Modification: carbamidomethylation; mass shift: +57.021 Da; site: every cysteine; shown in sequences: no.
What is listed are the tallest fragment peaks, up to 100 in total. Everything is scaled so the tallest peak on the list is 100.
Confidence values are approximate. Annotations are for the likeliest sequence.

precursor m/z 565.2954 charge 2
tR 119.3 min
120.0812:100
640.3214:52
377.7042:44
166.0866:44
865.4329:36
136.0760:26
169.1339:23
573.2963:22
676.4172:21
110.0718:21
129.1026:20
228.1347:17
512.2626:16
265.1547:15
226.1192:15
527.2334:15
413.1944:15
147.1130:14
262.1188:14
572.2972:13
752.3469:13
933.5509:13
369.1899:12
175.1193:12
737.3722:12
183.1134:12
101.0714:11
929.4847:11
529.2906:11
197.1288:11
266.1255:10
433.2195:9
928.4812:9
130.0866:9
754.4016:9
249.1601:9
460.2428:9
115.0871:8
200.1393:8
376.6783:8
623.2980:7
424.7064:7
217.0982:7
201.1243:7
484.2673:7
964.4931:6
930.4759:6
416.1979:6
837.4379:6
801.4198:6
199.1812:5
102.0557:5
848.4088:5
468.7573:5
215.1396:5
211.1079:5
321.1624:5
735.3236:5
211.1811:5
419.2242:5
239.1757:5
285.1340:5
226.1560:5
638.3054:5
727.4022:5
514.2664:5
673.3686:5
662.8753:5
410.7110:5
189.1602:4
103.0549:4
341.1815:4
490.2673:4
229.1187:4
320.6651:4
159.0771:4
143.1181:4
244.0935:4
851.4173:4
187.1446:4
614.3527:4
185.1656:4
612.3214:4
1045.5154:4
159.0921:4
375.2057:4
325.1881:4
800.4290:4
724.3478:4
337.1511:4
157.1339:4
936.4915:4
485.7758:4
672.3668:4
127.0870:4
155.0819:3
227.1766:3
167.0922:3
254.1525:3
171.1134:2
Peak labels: 166.0866 (y1 +F); 265.1547 (y2 +V); 490.2673 (y4 +PQ); 228.1347 (b2 +LN); 375.2057 (b3 +F); 512.2626 (b4 +H); 640.3214 (b5 +Q); 320.6651 (b5++); 737.3722 (b6 +P); 369.1899 (b6++); 865.4329 (b7 +Q); 433.2195 (b7++); 964.4931 (b8 +V); 211.1079 (b2-NH3); 623.2980 (b5-NH3); 848.4088 (b7-NH3); 424.7064 (b7-NH3++); 200.1393 (a2); 484.2673 (a4); 837.4379 (a7); 325.1881 (internal PQV); 413.1944 (internal FHQ); 527.2334 (internal NFHQ); 101.0714 (imm Q); 110.0718 (imm H); 120.0812 (imm F); 167.0922 (y1 isotope)
Shortlist:
* LNFHQPQVF - confident
Mods: none
Mass error: +4.1 ppm
Backbone bonds with an ion: 7 of 8
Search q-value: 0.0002
Protein: FAST kinase domain-containing protein 4 (TBRG4, A0A8V1AC66)
Location: 309-317
Taxon: Gallus gallus
Precursor neutral mass: 1128.576 Da
Residues the ladder does not order: L1-N2

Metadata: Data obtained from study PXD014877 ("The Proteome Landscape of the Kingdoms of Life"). A survey of the proteomes of about 100 taxonomically diverse organisms from all kingdoms of life (bacteria, archaea, protists, fungi, plants, animals), measured with one standardized workflow using a microstructured chromatography column. Eukaryotic digests were split into 8 high-pH reversed-phase fractions, while prokaryotes were measured as single runs. The data are used to compare proteome composition across species and to train peptide property prediction. Recorded for this sample: organism: Gallus gallus; fraction: high-pH fraction 7. The peptides come from proteins digested with trypsin. Mass spectrometer Q Exactive, fragmentation HCD.